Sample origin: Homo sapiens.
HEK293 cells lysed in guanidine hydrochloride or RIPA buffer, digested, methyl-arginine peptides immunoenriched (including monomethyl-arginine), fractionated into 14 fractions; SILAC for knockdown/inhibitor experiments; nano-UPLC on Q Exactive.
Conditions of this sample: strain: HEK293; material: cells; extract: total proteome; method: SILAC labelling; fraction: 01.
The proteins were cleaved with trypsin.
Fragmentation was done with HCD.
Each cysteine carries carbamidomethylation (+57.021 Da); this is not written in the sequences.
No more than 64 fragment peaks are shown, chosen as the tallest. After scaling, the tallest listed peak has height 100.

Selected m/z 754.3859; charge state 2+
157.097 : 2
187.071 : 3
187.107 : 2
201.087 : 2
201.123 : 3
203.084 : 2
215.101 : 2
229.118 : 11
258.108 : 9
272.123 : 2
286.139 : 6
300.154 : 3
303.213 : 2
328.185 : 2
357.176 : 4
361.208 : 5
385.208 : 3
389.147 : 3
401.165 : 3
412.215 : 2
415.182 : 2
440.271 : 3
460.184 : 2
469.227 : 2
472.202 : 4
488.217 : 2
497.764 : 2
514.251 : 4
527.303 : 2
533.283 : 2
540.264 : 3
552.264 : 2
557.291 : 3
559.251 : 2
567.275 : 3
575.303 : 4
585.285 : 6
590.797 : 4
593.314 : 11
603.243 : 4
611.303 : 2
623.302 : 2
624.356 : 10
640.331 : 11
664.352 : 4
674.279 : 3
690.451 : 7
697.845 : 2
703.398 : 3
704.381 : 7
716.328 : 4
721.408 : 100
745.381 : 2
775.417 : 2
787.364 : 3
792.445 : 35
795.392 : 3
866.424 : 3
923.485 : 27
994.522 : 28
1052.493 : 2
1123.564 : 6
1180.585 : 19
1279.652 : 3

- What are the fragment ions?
  303.213: y2
440.271: y3
527.303: y4
624.356: y5
721.408: y6
792.445: y7
923.485: y8
994.522: y9
497.764: y9 2+
1123.564: y10
1180.585: y11
590.797: y11 2+
1279.652: y12
640.331: y12 2+
697.845: y13 2+
229.118: b2
328.185: b3
385.208: b4
514.251: b5
585.285: b6
716.328: b7
787.364: b8
703.398: y6-H2O
704.381: y6-NH3
775.417: y7-NH3
567.275: b6-H2O
201.123: a2
557.291: a6
745.381: precursor-H2O 2+
157.097: int VG
187.071: int GE
187.107: int DV-CO
201.087: int EA
203.084: int AM
215.101: int DV
258.108: int GEA
272.123: int DVG
286.139: int VGE
357.176: int VGEA
389.147: int GEAM
401.165: int DVGE
575.303: int PPSHR

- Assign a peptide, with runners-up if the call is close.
  LDVGEAMAPPSHRK [99%]

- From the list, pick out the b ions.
  b2, b3, b4, b5, b6, b7 and b8.

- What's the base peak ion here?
  Assignment for m/z 721.408: y6, i.e. the last 6 residues (PPSHRK), charge 1+.

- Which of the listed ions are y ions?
  y2, y3, y4, y5, y6, y7, y8, y9, y10, y11, y12 and y13.